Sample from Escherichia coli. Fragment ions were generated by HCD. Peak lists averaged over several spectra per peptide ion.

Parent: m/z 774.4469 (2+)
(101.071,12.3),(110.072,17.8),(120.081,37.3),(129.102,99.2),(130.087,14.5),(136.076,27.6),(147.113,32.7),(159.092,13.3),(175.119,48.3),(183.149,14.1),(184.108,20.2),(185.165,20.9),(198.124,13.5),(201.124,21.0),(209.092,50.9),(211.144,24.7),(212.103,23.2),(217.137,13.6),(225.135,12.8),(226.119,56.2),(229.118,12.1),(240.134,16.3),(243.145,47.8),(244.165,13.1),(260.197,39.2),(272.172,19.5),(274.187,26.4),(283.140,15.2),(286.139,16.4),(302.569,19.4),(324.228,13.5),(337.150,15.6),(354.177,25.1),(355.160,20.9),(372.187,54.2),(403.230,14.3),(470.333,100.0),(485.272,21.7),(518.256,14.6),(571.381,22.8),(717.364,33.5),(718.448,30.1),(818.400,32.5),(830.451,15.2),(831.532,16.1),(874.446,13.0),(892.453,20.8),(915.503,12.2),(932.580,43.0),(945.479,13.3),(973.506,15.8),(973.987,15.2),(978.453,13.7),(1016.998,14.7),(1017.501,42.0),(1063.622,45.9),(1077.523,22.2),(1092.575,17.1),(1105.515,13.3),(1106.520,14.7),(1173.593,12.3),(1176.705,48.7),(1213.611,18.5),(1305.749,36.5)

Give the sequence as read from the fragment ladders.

Converting the precursor at m/z 774.4469 (2+) to neutral mass gives 1546.879 Da.

y ladder, read from the C-terminal end, beginning with water plus a proton (19.018):
y1 147.113: +128.095 = K
y2 260.197: +113.084 = L/I
y4 470.333: +210.136 = a gap consistent with L/I + P
y5 571.381: +101.048 = T
y6 718.448: +147.067 = F
y7 831.532: +113.084 = L/I
y8 932.580: +101.048 = T
y9 1063.622: +131.042 = M
y10 1176.705: +113.083 = L/I
y11 1305.749: +129.044 = E
Spacing between the final y ion and MH+: 242.14 = a gap consistent with E + L/I, or K + N

The b-ion series, read from the N-terminus, with a start of 1.007 (one proton):
b2 243.145: +242.138 = a gap consistent with E + L/I, or K + N
b3 372.187: +129.042 = E
b4 485.272: +113.085 = L/I
b6 717.364: +232.092 = a gap consistent with M + T
b7 830.451: +113.087 = L/I

Sequence with mass gaps: [gap 242.138]ELMTLFT[gap 210.136]LK. L = Leu or Ile.

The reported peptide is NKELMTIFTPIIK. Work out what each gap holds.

- NK: calculated 242.138, observed 242.138
- PI: calculated 210.137, observed 210.136
Whole peptide: calculated 1546.879 Da, measured 1546.879.

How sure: high
What each peak is:
470.333	y4
129.102	y1-H2O
226.119	b2-NH3
372.187	b3
1176.705	y10
243.145	b2
1063.622	y9
932.580	y8
260.197	y2
120.081	Imm-F
1305.749	y11
717.364	b6
147.113	y1
718.448	y6
354.177	b3-H2O
211.144	int PI
571.381	y5
485.272	b4
355.160	b3-NH3
831.532	y7
830.451	b7
130.087	y1-NH3
183.149	int PI-CO
324.228	int PII
225.135	b2-H2O